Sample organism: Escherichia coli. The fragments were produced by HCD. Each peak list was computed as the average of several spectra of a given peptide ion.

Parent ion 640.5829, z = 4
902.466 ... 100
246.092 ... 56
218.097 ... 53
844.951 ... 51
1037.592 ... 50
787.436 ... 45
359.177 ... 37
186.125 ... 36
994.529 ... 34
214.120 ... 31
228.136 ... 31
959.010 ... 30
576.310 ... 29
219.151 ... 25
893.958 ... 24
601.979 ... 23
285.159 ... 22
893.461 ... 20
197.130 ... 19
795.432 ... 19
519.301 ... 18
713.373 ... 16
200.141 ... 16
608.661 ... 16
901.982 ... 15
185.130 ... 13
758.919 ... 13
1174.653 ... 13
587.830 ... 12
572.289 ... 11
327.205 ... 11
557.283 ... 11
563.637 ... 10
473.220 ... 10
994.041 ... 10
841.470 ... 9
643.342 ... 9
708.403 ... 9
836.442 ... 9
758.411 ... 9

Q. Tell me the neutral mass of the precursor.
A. Mass (neutral) 2558.302 Da, computed as (m/z − 1.00728) × 4.

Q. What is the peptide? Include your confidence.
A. NMINVALN[+0.9840]N[+0.9840]GTLQHPVKGVHTGSR
Confidence in the match: near certain

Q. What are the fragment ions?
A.
557.28 → y5
713.37 → y7
841.47 → y8
1037.59 → y10
519.30 → y10++
1174.65 → y11
587.83 → y11++
708.40 → y13++
758.92 → y14++
787.44 → y15++
844.95 → y16++
563.64 → y16+++
902.47 → y17++
601.98 → y17+++
959.01 → y18++
994.53 → y19++
246.09 → b2
359.18 → b3
473.22 → b4
572.29 → b5
836.44 → y16-NH3++
893.46 → y17-H2O++
893.96 → y17-NH3++
218.10 → a2
185.13 → internal AL
186.13 → internal KG
197.13 → internal PV
200.14 → internal IN-CO
214.12 → internal NV
228.14 → internal IN
285.16 → internal NVA
327.21 → internal INV

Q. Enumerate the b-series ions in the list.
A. b2, b3, b4 and b5.

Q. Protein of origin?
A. Small ribosomal subunit protein uS5 (rpsE, P0A7W1), residues 70 to 93.

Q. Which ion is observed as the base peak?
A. m/z 902.466 is y17++: the last 17 residues (NNGTLQHPVKGVHTGSR), charge 2+.

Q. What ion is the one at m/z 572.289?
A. Assignment for m/z 572.289: b5, i.e. the first 5 residues (NMINV), charge 1+.